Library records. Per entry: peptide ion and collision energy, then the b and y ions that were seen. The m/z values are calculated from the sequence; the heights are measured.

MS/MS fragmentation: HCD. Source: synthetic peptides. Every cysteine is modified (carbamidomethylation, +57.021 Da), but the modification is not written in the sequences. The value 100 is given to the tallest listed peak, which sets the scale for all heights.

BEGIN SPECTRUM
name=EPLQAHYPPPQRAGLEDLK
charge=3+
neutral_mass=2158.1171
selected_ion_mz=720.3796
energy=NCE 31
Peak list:
x=147.113 y=39 <y(1)>, x=227.103 y=4 <b(2)>
x=260.197 y=100 <y(2)>, x=375.224 y=6 <y(3)>
x=468.245 y=4 <b(4)>, x=468.732 y=1 <b(8)++>
x=504.266 y=2 <y(4)>, x=517.259 y=1 <b(9)++>
x=539.282 y=6 <b(5)>, x=563.814 y=5 <y(10)++>
x=612.341 y=25 <y(11)++>, x=660.867 y=89 <y(12)++>
x=674.372 y=2 <y(6)>, x=676.341 y=9 <b(6)>
x=742.399 y=22 <y(13)++>, x=745.409 y=3 <y(7)>
x=771.894 y=1 <b(14)++>, x=810.928 y=11 <y(14)++>
x=828.436 y=2 <b(15)++>, x=839.405 y=19 <b(7)>
x=846.447 y=10 <y(15)++>, x=892.958 y=1 <b(16)++>
x=910.476 y=4 <y(16)++>, x=936.457 y=2 <b(8)>
x=950.471 y=23 <b(17)++>, x=967.018 y=4 <y(17)++>
x=1007.013 y=4 <b(18)++>, x=1015.545 y=1 <y(18)++>
x=1126.621 y=6 <y(10)>, x=1223.674 y=8 <y(11)>
x=1320.727 y=18 <y(12)>
END SPECTRUM

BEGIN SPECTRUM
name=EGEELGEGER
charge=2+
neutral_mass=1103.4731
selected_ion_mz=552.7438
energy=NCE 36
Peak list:
x=175.119 y=13 <y(1)>, x=187.071 y=13 <b(2)>
x=316.114 y=7 <b(3)>, x=361.183 y=23 <y(3)>
x=490.226 y=11 <y(4)>, x=547.247 y=100 <y(5)>
x=660.331 y=50 <y(6)>, x=789.374 y=19 <y(7)>
x=918.416 y=2 <y(8)>, x=975.438 y=3 <y(9)>
END SPECTRUM

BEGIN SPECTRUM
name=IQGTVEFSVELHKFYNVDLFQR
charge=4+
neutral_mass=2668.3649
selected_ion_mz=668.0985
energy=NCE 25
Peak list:
x=175.119 y=4 <y(1)>, x=242.150 y=45 <b(2)>
x=299.171 y=5 <b(3)>, x=450.246 y=8 <y(3)>
x=499.287 y=4 <b(5)>, x=563.330 y=9 <y(4)>
x=628.330 y=3 <b(6)>, x=632.332 y=6 <y(15)+++>
x=665.351 y=12 <y(10)++>, x=678.357 y=27 <y(5)>
x=681.355 y=8 <y(16)+++>, x=724.369 y=12 <y(17)+++>
x=733.881 y=11 <y(11)++>, x=734.893 y=5 <b(13)++>
x=757.392 y=9 <y(18)+++>, x=777.425 y=7 <y(6)>
x=790.423 y=11 <y(12)++>, x=808.428 y=4 <b(14)++>
x=810.081 y=100 <y(20)+++>, x=852.768 y=17 <y(21)+++>
x=854.944 y=13 <y(13)++>, x=891.468 y=7 <y(7)>
x=904.478 y=7 <y(14)++>, x=947.994 y=10 <y(15)++>
x=1021.528 y=8 <y(16)++>, x=1201.600 y=4 <y(9)>
END SPECTRUM

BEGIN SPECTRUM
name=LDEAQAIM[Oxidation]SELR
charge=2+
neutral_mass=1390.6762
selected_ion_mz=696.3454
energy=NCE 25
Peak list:
x=175.119 y=11 <y(1)>, x=229.118 y=46 <b(2)>
x=288.203 y=13 <y(2)>, x=358.161 y=39 <b(3)>
x=382.702 y=1 <y(6)++>, x=417.246 y=6 <y(3)>
x=418.221 y=1 <y(7)++>, x=429.198 y=37 <b(4)>
x=482.250 y=8 <y(8)++>, x=504.278 y=31 <y(4)>
x=517.769 y=7 <y(9)++>, x=557.257 y=23 <b(5)>
x=582.290 y=12 <y(10)++>, x=628.294 y=28 <b(6)>
x=639.803 y=5 <y(11)++>, x=651.313 y=69 <y(5)>
x=741.378 y=11 <b(7)>, x=764.397 y=71 <y(6)>
x=835.434 y=100 <y(7)>, x=888.413 y=5 <b(8)>
x=963.493 y=62 <y(8)>, x=975.445 y=1 <b(9)>
x=1034.530 y=31 <y(9)>, x=1104.488 y=2 <b(10)>
x=1163.573 y=10 <y(10)>, x=1217.572 y=2 <b(11)>
x=1278.599 y=5 <y(11)>
END SPECTRUM

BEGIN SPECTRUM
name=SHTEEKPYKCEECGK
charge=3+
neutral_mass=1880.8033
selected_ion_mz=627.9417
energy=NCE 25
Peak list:
x=147.113 y=3 <y(1)>, x=204.134 y=3 <y(2)>
x=225.098 y=47 <b(2)>, x=326.146 y=5 <b(3)>
x=364.165 y=7 <y(3)>, x=455.188 y=2 <b(4)>
x=493.208 y=2 <y(4)>, x=550.772 y=5 <b(9)++>
x=584.231 y=4 <b(5)>, x=585.750 y=11 <y(9)++>
x=630.788 y=2 <b(10)++>, x=649.797 y=9 <y(10)++>
x=712.326 y=4 <b(6)>, x=714.318 y=8 <y(11)++>
x=759.830 y=3 <b(12)++>, x=778.840 y=10 <y(12)++>
x=782.281 y=7 <y(6)>, x=829.363 y=100 <y(13)++>
x=839.845 y=2 <b(13)++>, x=868.356 y=4 <b(14)++>
x=910.376 y=3 <y(7)>, x=1073.439 y=2 <y(8)>
x=1170.492 y=3 <y(9)>
END SPECTRUM

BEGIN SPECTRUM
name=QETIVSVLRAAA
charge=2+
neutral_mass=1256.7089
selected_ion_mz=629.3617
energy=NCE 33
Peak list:
x=161.092 y=2 <y(2)>, x=232.129 y=1 <y(3)>
x=258.108 y=26 <b(2)>, x=359.156 y=14 <b(3)>
x=388.230 y=9 <y(4)>, x=472.240 y=4 <b(4)>
x=501.314 y=16 <y(5)>, x=571.309 y=1 <b(5)>
x=584.838 y=2 <b(11)++>, x=600.383 y=16 <y(6)>
x=687.415 y=100 <y(7)>, x=786.483 y=89 <y(8)>
x=899.567 y=23 <y(9)>, x=1000.615 y=46 <y(10)>
x=1129.658 y=6 <y(11)>
END SPECTRUM

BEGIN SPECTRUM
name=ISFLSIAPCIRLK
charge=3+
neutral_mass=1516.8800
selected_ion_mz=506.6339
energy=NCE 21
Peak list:
x=147.113 y=4 <y(1)>, x=201.123 y=42 <b(2)>
x=348.192 y=8 <b(3)>, x=393.736 y=8 <y(6)++>
x=429.255 y=5 <y(7)++>, x=461.276 y=5 <b(4)>
x=485.797 y=10 <y(8)++>, x=529.313 y=42 <y(9)++>
x=585.855 y=28 <y(10)++>, x=659.389 y=100 <y(11)++>
x=702.905 y=95 <y(12)++>, x=786.465 y=4 <y(6)>
END SPECTRUM

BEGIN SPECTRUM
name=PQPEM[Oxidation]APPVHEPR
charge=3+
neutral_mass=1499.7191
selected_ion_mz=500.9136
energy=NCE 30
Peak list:
x=175.119 y=6 <y(1)>, x=226.119 y=65 <b(2)>
x=269.640 y=8 <y(4)++>, x=272.172 y=37 <y(2)>
x=401.214 y=9 <y(3)>, x=416.227 y=30 <y(7)++>
x=525.263 y=8 <y(9)++>, x=538.273 y=24 <y(4)>
x=589.785 y=10 <y(10)++>, x=599.249 y=4 <b(5)>
x=637.342 y=8 <y(5)>, x=638.311 y=100 <y(11)++>
x=670.286 y=17 <b(6)>, x=734.394 y=28 <y(6)>
x=831.447 y=52 <y(7)>, x=902.484 y=11 <y(8)>
x=1049.520 y=7 <y(9)>
END SPECTRUM

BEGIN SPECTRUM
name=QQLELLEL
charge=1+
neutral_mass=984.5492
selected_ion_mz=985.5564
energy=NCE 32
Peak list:
x=257.124 y=100 <b(2)>, x=370.208 y=93 <b(3)>
x=499.251 y=73 <b(4)>, x=612.335 y=77 <b(5)>
x=725.419 y=39 <b(6)>
END SPECTRUM

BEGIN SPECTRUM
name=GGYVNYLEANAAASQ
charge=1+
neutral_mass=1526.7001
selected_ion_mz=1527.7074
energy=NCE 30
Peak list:
x=147.076 y=12 <y(1)>, x=234.108 y=27 <y(2)>
x=278.114 y=100 <b(3)>, x=305.146 y=16 <y(3)>
x=376.183 y=11 <y(4)>, x=377.182 y=91 <b(4)>
x=447.220 y=11 <y(5)>, x=491.225 y=28 <b(5)>
x=561.263 y=6 <y(6)>, x=632.300 y=10 <y(7)>
x=654.288 y=99 <b(6)>, x=767.372 y=49 <b(7)>
x=896.415 y=50 <b(8)>, x=967.452 y=47 <b(9)>
x=1081.495 y=18 <b(10)>, x=1152.532 y=67 <b(11)>
x=1223.569 y=17 <b(12)>
END SPECTRUM

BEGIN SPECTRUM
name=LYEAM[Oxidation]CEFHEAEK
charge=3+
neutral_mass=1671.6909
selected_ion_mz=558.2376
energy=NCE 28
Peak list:
x=147.113 y=16 <y(1)>, x=276.155 y=8 <y(2)>
x=277.155 y=34 <b(2)>, x=347.193 y=16 <y(3)>
x=406.197 y=2 <b(3)>, x=476.235 y=17 <y(4)>
x=477.234 y=4 <b(4)>, x=525.221 y=13 <y(8)++>
x=598.739 y=36 <y(9)++>, x=599.239 y=12 <b(9)++>
x=613.294 y=24 <y(5)>, x=634.258 y=62 <y(10)++>
x=698.779 y=100 <y(11)++>, x=699.279 y=43 <b(11)++>
x=760.362 y=19 <y(6)>, x=780.311 y=86 <y(12)++>
x=889.405 y=16 <y(7)>, x=1049.436 y=32 <y(8)>
x=1196.471 y=6 <y(9)>, x=1197.470 y=2 <b(9)>
x=1267.508 y=8 <y(10)>
END SPECTRUM

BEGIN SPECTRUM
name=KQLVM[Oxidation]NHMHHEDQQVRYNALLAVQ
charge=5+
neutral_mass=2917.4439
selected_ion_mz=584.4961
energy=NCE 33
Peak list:
x=147.076 y=100 <y(1)>, x=246.145 y=11 <y(2)>
x=257.161 y=2 <b(2)>, x=317.182 y=1 <y(3)>
x=370.245 y=2 <b(3)>, x=469.313 y=2 <b(4)>
x=506.231 y=1 <b(12)+++>, x=568.279 y=3 <b(9)++>
x=636.808 y=3 <b(10)++>, x=701.329 y=2 <b(11)++>
x=730.392 y=1 <b(6)>, x=758.843 y=3 <b(12)++>
x=769.029 y=11 <b(18)+++>, x=792.708 y=42 <b(19)+++>
x=830.402 y=26 <b(20)+++>, x=868.097 y=6 <b(21)+++>
x=891.776 y=2 <b(22)+++>, x=892.458 y=2 <y(15)++>
x=1188.558 y=3 <b(19)++>, x=1245.100 y=3 <b(20)++>
END SPECTRUM

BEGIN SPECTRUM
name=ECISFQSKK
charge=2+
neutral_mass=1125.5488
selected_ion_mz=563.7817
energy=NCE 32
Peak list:
x=147.113 y=10 <y(1)>, x=275.208 y=7 <y(2)>
x=290.081 y=38 <b(2)>, x=319.187 y=1 <y(5)++>
x=362.240 y=19 <y(3)>, x=362.703 y=4 <y(6)++>
x=403.165 y=3 <b(3)>, x=419.245 y=7 <y(7)++>
x=490.197 y=1 <b(4)>, x=490.298 y=13 <y(4)>
x=499.260 y=16 <y(8)++>, x=637.367 y=25 <y(5)>
x=724.399 y=100 <y(6)>, x=837.483 y=56 <y(7)>
x=852.356 y=1 <b(7)>, x=980.451 y=2 <b(8)>
x=997.514 y=3 <y(8)>
END SPECTRUM